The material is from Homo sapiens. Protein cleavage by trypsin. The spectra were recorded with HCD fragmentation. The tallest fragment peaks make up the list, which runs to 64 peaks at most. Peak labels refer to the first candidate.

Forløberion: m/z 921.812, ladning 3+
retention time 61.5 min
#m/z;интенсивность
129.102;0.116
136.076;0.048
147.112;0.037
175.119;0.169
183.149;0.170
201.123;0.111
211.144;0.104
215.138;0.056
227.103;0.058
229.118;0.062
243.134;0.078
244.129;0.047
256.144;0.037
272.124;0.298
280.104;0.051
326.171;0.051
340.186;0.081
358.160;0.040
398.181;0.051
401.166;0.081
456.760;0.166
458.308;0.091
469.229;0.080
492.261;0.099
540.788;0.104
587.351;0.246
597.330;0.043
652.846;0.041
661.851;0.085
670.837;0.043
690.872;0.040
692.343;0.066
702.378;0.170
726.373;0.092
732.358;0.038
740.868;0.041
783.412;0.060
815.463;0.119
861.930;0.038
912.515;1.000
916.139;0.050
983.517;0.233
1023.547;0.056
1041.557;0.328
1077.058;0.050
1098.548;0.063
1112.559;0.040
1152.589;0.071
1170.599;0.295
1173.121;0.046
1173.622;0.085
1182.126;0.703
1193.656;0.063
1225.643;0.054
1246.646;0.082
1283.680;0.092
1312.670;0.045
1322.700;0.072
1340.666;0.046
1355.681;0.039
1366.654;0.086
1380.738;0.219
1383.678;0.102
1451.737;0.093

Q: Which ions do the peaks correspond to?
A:
175.119: y1 +R
458.308: y4 +ALV
587.351: y5 +E
702.378: y6 +D
815.463: y7 +L
912.515: y8 +P
456.760: y8 2+
1041.557: y9 +E
1170.599: y10 +E
1283.680: y11 +L
1380.738: y12 +P
690.872: y12 2+
1077.058: y18 2+
1182.126: y20 2+ +PL
1246.646: y21 2+ +E
272.124: b2 +(carb)-DL
401.166: b3 +E
1383.678: b11
692.343: b11 2+
740.868: b12 2+ +P
861.930: b14 2+ +LE
1023.547: y9-H2O
1152.589: y10-H2O
1173.121: y20-H2O 2+
1173.622: y20-NH3 2+
1366.654: b11-NH3
732.358: b12-NH3 2+
244.129: a2
1355.681: a11
916.139: parent-NH3 3+
183.149: int(PL-CO)
201.123: int(LD-CO)
211.144: int(PL)
215.138: int(LE-CO)
227.103: int(EP)
229.118: int(LD)
243.134: int(LE)
326.171: int(PLD)
340.186: int(LEP)
358.160: int(LDE)
469.229: int(EEPL)

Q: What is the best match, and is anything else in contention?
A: (carb)-DLEPLKRTEEEPLEEPLDEALVR
Match confidence: 0.99
Next best: none

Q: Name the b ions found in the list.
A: b2, b3, b11, b12 and b14.

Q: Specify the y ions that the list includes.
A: y1, y4, y5, y6, y7, y8, y9, y10, y11, y12, y18, y20 and y21.

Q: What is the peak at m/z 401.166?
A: m/z 401.166, ion b3, the first 3 residues (DLE), charge 1+.